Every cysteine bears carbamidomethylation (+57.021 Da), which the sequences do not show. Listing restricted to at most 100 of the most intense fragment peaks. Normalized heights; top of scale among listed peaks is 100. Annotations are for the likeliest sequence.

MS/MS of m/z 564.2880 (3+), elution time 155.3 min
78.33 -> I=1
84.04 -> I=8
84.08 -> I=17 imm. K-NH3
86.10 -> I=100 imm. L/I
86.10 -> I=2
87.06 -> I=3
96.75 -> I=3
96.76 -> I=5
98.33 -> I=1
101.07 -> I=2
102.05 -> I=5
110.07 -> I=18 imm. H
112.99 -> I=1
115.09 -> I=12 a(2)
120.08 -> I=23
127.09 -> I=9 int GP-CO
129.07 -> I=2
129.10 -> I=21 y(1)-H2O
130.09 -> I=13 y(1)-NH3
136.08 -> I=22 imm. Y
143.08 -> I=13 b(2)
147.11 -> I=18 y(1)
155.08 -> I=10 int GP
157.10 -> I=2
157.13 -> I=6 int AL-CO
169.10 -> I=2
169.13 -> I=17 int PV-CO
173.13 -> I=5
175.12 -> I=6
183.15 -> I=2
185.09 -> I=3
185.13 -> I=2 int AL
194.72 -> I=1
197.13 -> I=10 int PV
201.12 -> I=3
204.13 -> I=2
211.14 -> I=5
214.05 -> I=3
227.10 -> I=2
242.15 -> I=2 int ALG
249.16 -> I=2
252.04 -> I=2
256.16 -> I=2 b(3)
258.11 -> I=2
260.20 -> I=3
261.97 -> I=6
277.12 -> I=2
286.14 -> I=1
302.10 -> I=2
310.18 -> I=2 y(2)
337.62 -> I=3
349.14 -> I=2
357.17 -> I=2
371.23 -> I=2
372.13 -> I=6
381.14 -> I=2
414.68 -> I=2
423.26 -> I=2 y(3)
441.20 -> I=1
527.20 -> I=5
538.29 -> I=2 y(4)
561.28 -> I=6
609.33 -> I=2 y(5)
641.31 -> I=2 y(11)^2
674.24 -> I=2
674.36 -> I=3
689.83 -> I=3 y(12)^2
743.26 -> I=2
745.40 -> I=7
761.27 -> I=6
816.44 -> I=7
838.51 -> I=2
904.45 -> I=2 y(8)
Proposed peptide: AALGPVYDSAHADLYK
Posterior probability: 0.99
Modifications: none | Elemental formula: C77H115N19O24 | Theoretical neutral mass: 1689.8362 Da | Order taken from the database: V6-D8, S9-H11

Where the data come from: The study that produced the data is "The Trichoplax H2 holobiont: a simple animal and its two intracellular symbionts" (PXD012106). Organism(s): Trichoplax sp. H2. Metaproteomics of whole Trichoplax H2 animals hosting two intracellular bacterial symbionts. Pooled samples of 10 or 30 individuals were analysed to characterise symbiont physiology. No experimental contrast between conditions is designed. Conditions of this sample: material: whole animals. Peptides were produced with trypsin as the protease. MS/MS on Q Exactive, fragmentation by HCD.